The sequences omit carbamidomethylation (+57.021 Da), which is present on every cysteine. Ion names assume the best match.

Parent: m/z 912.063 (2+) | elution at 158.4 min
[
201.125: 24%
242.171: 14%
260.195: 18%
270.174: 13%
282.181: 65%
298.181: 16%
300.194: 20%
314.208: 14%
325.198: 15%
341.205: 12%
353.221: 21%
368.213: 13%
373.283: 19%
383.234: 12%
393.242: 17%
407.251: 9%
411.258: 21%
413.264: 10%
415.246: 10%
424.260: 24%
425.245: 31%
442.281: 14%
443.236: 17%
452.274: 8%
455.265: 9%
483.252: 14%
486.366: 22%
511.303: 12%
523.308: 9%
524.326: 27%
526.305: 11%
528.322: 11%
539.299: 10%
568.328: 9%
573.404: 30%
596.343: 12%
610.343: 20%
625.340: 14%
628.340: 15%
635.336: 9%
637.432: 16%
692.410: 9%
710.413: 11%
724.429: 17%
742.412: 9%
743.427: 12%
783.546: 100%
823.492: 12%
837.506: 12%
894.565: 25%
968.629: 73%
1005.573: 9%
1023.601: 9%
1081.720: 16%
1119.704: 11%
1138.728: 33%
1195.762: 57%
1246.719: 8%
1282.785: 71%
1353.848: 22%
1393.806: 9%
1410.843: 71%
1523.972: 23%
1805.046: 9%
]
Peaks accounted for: b2+ (201.125), y2+ (260.195), b3-H2O+ (282.181), PLS internal (298.181), b3+ (300.194), TVL internal (314.208), y3+ (373.283), y4+ (486.366), y5+ (573.404), PLSLLL internal (637.432), b9+ (742.412), y7+ (783.546), b10-H2O+ (837.506), y8-NH3+ (894.565), y9+ (968.629), y10+ (1081.720), y11+ (1138.728), y12+ (1195.762), y13+ (1282.785), y14+ (1353.848), y15-NH3+ (1393.806), y15+ (1410.843)
Best match: VTVLGASGGIGQPLSLLLK
How sure: 0.99
Chemical formula: C83H147N21O24; Monoisotopic mass: 1822.0928 Da; Precursor neutral mass: 1822.111 Da; Stretches of unproven order: V1-T2, G11-Q12, P13-L14, L18-K19

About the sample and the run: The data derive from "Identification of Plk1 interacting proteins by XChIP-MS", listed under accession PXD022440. Sample: Xenopus laevis. The study asks which chromatin-bound and nuclear proteins interact with Polo-like kinase 1 during unperturbed DNA replication in Xenopus egg extracts. Sperm nuclei replicated in extract for 15 or 60 minutes were cross-linked, their chromatin was sheared, and it was immunoprecipitated with anti-Plk1 or pre-immune control serum before shotgun proteomics. Sample conditions: material: chromatin immunoprecipitate from sperm nuclei replicated in egg extract; extract: formaldehyde cross-linked chromatin immunoprecipitation, in-gel tryptic digest. The protease here was trypsin. The peptides were measured on TripleTOF 4600.